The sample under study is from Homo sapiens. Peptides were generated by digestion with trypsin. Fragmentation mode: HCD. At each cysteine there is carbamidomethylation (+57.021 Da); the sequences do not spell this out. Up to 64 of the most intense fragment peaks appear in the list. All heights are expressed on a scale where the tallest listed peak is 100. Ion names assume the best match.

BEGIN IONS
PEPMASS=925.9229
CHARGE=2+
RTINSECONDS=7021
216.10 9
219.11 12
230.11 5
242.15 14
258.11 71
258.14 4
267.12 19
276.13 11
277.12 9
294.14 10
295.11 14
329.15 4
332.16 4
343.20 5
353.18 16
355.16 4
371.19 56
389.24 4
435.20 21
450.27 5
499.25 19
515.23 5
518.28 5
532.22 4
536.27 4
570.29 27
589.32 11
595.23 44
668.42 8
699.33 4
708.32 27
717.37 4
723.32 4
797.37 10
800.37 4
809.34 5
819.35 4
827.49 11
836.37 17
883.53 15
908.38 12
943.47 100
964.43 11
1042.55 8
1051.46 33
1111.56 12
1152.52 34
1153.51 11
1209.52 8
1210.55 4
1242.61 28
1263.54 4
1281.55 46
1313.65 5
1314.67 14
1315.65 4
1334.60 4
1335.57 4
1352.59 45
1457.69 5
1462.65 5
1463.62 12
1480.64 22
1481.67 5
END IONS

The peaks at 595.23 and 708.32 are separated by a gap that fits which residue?
A residue mass of 113.08, that of leucine or isoleucine (L/I), matches the observed gap of 113.09.

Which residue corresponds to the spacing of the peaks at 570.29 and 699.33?
The distance between the peaks is 129.04, which fits the residue mass of glutamate (E), 129.04.

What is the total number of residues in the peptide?
Peptide length = 15 residues.

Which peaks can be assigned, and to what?
435.20 (y(3)), 595.23 (y(4)), 708.32 (y(5)), 836.37 (y(6)), 964.43 (y(7)), 1051.46 (y(8)), 1152.52 (y(9)), 1281.55 (y(10)), 1352.59 (y(11)), 1480.64 (y(12)), 797.37 (y(13) 2+), 258.11 (b(2)), 371.19 (b(3)), 499.25 (b(4)), 570.29 (b(5)), 699.33 (b(6)), 800.37 (b(7)), 819.35 (y(6)-NH3), 1263.54 (y(10)-H2O), 1334.60 (y(11)-H2O), 1335.57 (y(11)-NH3), 1462.65 (y(12)-H2O), 1463.62 (y(12)-NH3), 353.18 (b(3)-H2O), 230.11 (a(2)), 343.20 (a(3)), 216.10 (internal-SQ), 242.15 (internal-LQ), 329.15 (internal-QAE)

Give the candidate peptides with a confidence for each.
(+43.01)-DVLQAETSQQLCCQK (confident, 99%)